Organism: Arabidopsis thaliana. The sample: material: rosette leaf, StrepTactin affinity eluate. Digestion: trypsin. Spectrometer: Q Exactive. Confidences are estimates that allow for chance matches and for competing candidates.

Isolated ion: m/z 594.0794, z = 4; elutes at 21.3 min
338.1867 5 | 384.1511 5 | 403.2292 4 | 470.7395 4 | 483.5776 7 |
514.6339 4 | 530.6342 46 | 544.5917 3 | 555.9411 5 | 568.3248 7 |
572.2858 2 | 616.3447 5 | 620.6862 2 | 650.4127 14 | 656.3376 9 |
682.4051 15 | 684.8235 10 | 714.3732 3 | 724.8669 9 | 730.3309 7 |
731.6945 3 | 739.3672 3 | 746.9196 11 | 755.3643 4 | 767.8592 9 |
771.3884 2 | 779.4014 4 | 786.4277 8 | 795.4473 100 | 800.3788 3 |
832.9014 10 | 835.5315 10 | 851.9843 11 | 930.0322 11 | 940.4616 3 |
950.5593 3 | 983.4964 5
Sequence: EGQSIGVIPEGIDKN[Deamidated]GKPHKLR (0.90)
Modified residues: deamidation on N15
Chemical formula: C103H173N31O33
Monoisotopic mass: 2372.2812 Da
Error: +3.1 ppm
Bond coverage: 8 of 21
Precursor neutral mass: 2372.288 Da
Ion assignments: b4-H2O = 384.1511, y14³⁺ = 530.6342, y15³⁺ = 568.3248, y5 = 650.4127, y12²⁺ = 682.4051, y13²⁺ = 746.9196, y14²⁺ = 795.4473, y7 = 835.5315, y15²⁺ = 851.9843, y17²⁺ = 930.0322, y8 = 950.5593